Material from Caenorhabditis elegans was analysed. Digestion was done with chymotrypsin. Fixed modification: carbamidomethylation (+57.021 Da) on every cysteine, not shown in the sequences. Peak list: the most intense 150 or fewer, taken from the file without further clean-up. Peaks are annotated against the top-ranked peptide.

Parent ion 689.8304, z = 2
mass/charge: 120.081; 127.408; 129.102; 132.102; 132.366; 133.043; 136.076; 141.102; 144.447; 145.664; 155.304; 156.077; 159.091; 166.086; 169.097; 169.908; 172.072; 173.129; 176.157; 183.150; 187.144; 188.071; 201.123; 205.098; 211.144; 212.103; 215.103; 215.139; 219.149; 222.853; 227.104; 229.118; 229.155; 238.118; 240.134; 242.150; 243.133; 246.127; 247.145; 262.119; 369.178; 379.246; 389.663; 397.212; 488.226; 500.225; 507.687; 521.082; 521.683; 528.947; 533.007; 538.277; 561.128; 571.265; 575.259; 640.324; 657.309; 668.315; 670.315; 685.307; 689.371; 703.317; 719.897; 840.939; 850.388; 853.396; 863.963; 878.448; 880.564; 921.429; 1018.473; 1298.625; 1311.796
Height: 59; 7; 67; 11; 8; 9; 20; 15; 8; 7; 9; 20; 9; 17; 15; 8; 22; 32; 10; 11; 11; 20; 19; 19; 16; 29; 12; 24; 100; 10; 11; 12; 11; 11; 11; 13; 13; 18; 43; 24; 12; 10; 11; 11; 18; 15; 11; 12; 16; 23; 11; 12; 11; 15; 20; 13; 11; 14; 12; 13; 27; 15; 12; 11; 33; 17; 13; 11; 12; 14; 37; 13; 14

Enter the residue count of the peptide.
It contains 13 residues.

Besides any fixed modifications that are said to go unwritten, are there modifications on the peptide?
No, none to report.

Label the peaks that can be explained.
120.08 imm(F); 166.09 y1; 219.15 a2; 247.15 b2; 262.12 y2-H2O; 488.23 y4; 575.26 y5; 685.31 y7-H2O; 703.32 y7; 850.39 y8; 921.43 y9; 1018.47 y10

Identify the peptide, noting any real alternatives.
{"VFNPAFGASHANF": 0.99}